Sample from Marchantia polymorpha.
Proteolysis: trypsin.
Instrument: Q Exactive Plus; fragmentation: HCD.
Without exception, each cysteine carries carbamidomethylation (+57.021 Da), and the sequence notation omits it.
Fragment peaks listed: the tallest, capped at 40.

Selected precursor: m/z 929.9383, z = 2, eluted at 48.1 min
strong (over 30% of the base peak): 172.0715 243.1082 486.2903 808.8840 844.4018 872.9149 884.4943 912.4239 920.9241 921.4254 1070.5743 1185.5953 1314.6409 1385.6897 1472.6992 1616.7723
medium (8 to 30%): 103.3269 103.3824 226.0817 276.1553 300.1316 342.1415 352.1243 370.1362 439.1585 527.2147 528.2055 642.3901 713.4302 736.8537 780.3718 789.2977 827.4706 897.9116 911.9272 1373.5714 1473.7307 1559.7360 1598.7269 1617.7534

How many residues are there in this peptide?
Peptide length = 18 residues.

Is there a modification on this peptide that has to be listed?
Nope.

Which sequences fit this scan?
- NGAGSSAEDWGNARPLEK: 99%

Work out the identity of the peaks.
1070.5743	y9
921.4254	precursor-NH3++
884.4943	y8
486.2903	y4
1185.5953	y10
172.0715	b2
1314.6409	y11
243.1082	b3
1472.6992	y13
808.8840	y15++
1616.7723	y15
1385.6897	y12
844.4018	y16++
920.9241	precursor-H2O++
872.9149	y17++
1373.5714	b14
789.2977	b9
300.1316	b4
642.3901	y5
370.1362	b5-NH3
713.4302	y6
780.3718	y14++
226.0817	b3-NH3
827.4706	y7
1559.7360	y14
276.1553	y2
736.8537	y13++
528.2055	b7-NH3
527.2147	b7-H2O
1598.7269	y15-H2O